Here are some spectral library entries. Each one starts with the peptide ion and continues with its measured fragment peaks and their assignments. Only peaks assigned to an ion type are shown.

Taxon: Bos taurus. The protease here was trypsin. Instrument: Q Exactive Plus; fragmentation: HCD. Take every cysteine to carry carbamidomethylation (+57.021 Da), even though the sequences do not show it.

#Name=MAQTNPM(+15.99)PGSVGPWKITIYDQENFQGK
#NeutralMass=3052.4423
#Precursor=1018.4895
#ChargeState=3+
#mass/charge;Height;label
120.08;11;F immonium
129.10;34;y1-H2O
147.11;14;y1
175.09;33;a2
200.10;19;internal-AQ
203.09;28;b2
204.13;18;y2
212.10;33;internal-NP
216.10;16;internal-TN
230.11;22;internal-QT
245.10;56;internal-PM(+15.99)
283.14;18;internal-AQT-H2O
301.15;11;internal-AQT
303.15;11;a3
314.18;13;y3-H2O
315.17;12;y3-NH3
326.15;16;internal-QTN-H2O
331.14;60;b3
332.19;23;y3
344.16;12;internal-QTN
414.18;31;b4-H2O
432.19;25;b4
479.26;20;y4
528.22;30;b5-H2O
529.21;17;b5-NH3
546.23;33;b5
593.31;25;y5
722.35;12;y6
790.32;11;b7
833.39;13;y7-NH3
850.41;40;y7
962.49;15;y16++
965.43;28;y8
1128.49;66;y9
1132.57;99;y20++
1206.09;12;y21++
1222.62;56;y22-CH4SO++
1241.58;30;y10
1246.11;11;y22-NH3++
1254.62;100;y22++
1311.65;15;y23++
1342.63;50;y11
1362.17;17;y24++
1455.72;25;y12
1923.98;15;y16
Chance of being right: 0.99

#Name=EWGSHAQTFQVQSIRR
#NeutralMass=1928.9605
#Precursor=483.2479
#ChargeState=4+
#mass/charge;Height;label
120.08;41;F immonium
159.09;13;W immonium
175.12;31;y1
209.10;10;internal-HA
225.10;20;internal-SH
264.11;15;internal-GSH-H2O
276.13;5;internal-FQ
282.12;25;internal-GSH
288.13;8;a2
298.12;22;b2-H2O
330.20;8;y5++
353.16;9;internal-GSHA
379.74;21;y6++
434.76;7;y7-H2O++
435.25;15;y7-NH3++
443.76;46;y7++
490.94;56;y12+++
517.30;36;y8++
519.95;10;y13+++
531.34;5;y4
538.95;56;y14+++
567.82;42;y9++
579.23;10;b5-H2O
622.85;9;y10-H2O++
623.34;24;y10-NH3++
631.85;43;y10++
642.37;11;y5-NH3
650.27;8;b6-H2O
658.36;12;y11-H2O++
658.86;15;y11-NH3++
667.37;100;y11++
735.90;10;y12++
741.44;6;y6-NH3
778.33;7;b7-H2O
869.49;5;y7-NH3
Chance of being right: 0.99

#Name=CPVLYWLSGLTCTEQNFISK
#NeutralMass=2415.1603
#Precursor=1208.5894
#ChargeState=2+
#mass/charge;Height;label
129.10;4;y1-H2O
133.04;3;a1
136.08;16;Y immonium
147.11;2;y1
169.13;7;internal-PV-CO
197.13;10;internal-PV
216.13;3;y2-H2O
230.10;3;a2
234.14;16;y2
258.09;11;b2
310.21;14;internal-PVL
339.15;3;b3-H2O
347.23;9;y3
357.16;100;b3
359.16;4;internal-TEQ
442.25;15;a4
463.23;3;internal-LYW
470.24;55;b4
473.28;11;internal-PVLY
494.30;3;y4
605.31;15;a5
608.34;9;y5
633.31;27;b5
772.43;2;internal-PVLYWL
791.39;9;a6
819.38;12;b6
932.47;9;b7
966.48;5;y8
1019.51;3;b8
1126.53;5;y9
1227.56;19;y10
1340.63;4;y11
1397.68;25;y12
1466.71;3;y13-H2O
1467.68;8;y13-NH3
1484.70;42;y13
1597.78;21;y14
1766.85;7;y15-NH3
1783.88;26;y15
1946.95;16;y16
1947.93;25;y16 isotope
2060.00;5;y17
Chance of being right: 0.99